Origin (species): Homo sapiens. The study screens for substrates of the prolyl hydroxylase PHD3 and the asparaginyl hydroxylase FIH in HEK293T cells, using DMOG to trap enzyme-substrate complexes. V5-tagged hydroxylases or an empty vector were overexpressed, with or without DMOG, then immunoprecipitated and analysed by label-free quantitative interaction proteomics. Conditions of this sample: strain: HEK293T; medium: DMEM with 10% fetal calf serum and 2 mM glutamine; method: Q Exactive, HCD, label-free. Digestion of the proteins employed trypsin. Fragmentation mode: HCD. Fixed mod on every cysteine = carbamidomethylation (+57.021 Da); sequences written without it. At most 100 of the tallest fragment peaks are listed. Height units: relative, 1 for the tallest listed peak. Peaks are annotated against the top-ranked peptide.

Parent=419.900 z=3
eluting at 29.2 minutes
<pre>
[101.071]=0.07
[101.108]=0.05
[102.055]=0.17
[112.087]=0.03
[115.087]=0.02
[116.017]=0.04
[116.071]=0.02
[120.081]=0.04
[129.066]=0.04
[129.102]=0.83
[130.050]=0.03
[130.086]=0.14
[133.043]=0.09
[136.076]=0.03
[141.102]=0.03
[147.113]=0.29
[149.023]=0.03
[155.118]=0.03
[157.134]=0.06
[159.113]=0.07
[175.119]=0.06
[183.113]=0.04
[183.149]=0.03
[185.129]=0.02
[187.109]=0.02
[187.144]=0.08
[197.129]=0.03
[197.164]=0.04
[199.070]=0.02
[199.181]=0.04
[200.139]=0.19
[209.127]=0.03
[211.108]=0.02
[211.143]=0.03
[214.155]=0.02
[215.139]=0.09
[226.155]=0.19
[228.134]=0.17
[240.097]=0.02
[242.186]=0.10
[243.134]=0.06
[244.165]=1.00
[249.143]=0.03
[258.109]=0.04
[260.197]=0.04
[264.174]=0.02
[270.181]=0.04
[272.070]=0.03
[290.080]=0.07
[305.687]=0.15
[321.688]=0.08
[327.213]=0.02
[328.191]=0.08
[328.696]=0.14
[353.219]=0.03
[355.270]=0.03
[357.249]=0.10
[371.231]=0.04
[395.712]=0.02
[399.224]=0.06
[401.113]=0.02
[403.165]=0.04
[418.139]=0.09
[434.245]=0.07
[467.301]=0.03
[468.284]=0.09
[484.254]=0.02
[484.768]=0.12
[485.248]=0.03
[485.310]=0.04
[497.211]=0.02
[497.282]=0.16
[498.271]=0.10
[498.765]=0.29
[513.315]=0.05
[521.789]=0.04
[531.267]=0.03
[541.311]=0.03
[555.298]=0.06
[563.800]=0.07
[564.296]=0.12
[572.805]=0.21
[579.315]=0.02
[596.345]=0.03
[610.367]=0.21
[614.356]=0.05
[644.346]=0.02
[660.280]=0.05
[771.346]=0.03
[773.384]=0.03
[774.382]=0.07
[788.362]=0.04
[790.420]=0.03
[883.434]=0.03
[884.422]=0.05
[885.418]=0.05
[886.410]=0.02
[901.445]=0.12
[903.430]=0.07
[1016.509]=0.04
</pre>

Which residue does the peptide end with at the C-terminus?
It is lysine (K).

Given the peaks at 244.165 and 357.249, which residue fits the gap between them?
They sit 113.084 apart, and that matches leucine or isoleucine (L/I) (residue mass 113.084).

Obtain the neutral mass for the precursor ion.
1256.678 Da. Working: subtract the proton mass 1.00728 from the m/z, then multiply by 3.

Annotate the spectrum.
* 147.113 = y_1
* 244.165 = y_2
* 357.249 = y_3
* 485.310 = y_4
* 614.356 = y_5
* 774.382 = y_6
* 903.430 = y_7
* 1016.509 = y_8
* 572.805 = y_9(2+)
* 242.186 = b_2
* 355.270 = b_3
* 644.346 = b_5
* 773.384 = b_6
* 901.445 = b_7
* 129.102 = y_1-18
* 130.086 = y_1-17
* 226.155 = y_2-18
* 467.301 = y_4-18
* 468.284 = y_4-17
* 596.345 = y_5-18
* 885.418 = y_7-18
* 563.800 = y_9-18(2+)
* 564.296 = y_9-17(2+)
* 883.434 = b_7-18
* 884.422 = b_7-17
* 498.765 = b_8-18(2+)
* 353.219 = internal-KLE-18
* 371.231 = internal-KLE
* 403.165 = internal-LEC
* 418.139 = internal-CEQ
* 101.071 = Q immonium
* 101.108 = K immonium
* 102.055 = E immonium
* 133.043 = C(cam) immonium

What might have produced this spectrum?
IKLECEQIPK
Conf.: 99%